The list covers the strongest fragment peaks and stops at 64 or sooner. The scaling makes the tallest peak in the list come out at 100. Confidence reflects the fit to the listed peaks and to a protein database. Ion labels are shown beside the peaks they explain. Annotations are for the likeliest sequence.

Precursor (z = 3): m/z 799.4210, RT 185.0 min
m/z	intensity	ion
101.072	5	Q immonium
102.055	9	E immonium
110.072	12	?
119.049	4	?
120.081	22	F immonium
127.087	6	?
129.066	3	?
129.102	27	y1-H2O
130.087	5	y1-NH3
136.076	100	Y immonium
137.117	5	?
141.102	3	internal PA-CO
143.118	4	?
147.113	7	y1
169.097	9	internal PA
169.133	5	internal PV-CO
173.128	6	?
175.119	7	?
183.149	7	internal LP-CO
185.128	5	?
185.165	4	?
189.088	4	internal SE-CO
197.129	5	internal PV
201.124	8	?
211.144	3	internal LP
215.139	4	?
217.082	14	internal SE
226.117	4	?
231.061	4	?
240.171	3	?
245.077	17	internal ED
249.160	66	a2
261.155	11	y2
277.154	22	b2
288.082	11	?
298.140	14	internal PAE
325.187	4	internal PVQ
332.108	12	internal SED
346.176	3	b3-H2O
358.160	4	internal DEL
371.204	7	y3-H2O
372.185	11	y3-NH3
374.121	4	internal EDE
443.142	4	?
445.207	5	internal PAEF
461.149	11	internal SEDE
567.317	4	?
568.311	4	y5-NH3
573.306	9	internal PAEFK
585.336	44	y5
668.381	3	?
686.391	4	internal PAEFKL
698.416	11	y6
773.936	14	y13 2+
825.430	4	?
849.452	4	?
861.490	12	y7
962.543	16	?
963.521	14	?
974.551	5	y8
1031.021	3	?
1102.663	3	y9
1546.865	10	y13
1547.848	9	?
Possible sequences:
- LYSEDELPAEFKLYLPVQNK, probability 90%
Modified residues: none; Chemical formula: C112H170N24O34; Precursor error: +4.2 ppm; Organism: Homo sapiens; Observed mass: 2395.241 Da

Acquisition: Sample: Homo sapiens. Sample details: material: breast tumour tissue (FFPE) spiked with super-SILAC mix. The peptides come from proteins digested with trypsin. Fragmentation type: HCD.